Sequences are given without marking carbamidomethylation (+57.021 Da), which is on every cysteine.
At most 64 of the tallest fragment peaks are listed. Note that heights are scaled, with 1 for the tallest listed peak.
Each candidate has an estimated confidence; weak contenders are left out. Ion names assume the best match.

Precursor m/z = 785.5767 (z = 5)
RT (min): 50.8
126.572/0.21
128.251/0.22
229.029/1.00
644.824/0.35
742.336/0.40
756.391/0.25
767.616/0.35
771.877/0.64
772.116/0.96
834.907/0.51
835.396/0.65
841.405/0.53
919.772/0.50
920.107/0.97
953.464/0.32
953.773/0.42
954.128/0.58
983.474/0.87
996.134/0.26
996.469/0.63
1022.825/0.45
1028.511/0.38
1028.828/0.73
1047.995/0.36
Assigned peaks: 644.824 (y11++); 834.907 (y15++); 983.474 (y18++); 919.772 (y26+++); 996.134 (y29+++); 742.336 (b7); 841.405 (b8); 920.107 (y26+++ isotope); 996.469 (y29+++ isotope)
Sequence: [Acetyl]-ADANKAEVPGATGGDSPHLQPAEPPGEPRREPHPAEAE
ID confidence: 0.60
Alternative assignments: none of these, 0.40
Precursor neutral mass: 3922.847 Da

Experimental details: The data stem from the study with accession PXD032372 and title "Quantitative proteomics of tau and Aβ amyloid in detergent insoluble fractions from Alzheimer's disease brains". The sample was prepared from Homo sapiens. Experimental condition: material: frontal cortex; clinical group: Alzheimer's disease. Proteins were proteolysed with Lys-N. Instrument = Orbitrap Eclipse; fragmentation = HCD.